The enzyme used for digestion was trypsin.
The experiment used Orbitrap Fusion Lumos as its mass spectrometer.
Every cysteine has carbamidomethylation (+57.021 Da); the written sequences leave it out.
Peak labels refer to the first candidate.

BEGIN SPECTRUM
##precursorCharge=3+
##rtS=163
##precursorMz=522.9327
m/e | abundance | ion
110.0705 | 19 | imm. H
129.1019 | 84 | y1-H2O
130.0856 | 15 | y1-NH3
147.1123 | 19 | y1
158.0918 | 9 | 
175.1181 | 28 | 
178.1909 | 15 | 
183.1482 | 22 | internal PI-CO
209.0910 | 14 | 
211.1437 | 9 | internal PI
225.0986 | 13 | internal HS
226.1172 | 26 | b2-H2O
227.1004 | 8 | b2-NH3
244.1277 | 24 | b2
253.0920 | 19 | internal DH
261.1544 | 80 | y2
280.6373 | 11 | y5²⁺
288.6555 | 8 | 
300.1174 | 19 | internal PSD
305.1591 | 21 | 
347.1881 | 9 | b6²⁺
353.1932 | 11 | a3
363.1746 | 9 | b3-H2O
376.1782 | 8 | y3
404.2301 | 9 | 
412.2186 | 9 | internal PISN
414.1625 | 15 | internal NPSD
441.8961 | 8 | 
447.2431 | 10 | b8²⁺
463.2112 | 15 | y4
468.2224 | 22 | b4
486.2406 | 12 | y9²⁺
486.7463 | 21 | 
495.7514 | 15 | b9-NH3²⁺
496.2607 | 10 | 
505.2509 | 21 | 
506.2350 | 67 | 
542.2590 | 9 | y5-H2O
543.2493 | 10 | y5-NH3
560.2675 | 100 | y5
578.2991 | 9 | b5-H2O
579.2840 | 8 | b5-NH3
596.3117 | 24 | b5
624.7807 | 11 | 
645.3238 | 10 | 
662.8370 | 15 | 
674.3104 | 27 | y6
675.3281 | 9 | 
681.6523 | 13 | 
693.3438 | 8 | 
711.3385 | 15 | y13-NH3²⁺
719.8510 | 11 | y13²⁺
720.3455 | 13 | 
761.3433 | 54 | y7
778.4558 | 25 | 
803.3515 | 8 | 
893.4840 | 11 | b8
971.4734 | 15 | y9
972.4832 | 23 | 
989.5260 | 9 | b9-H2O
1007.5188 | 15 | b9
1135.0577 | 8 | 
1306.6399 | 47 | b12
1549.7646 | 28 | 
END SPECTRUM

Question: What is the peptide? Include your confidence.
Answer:
1. KDHSKPISNPSDNK 0.99

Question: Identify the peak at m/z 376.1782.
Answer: m/z 376.1782 = y3; the last 3 residues (DNK), charge 1+.

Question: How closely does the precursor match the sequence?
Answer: The calculated m/z comes out at 522.9339, for an error of -2.2 ppm.

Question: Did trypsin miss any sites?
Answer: Cleavage was missed after K1, for a total of 1.

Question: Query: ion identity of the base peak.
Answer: m/z 560.2675 is identified as y5, representing the last 5 residues (PSDNK), charge 1+.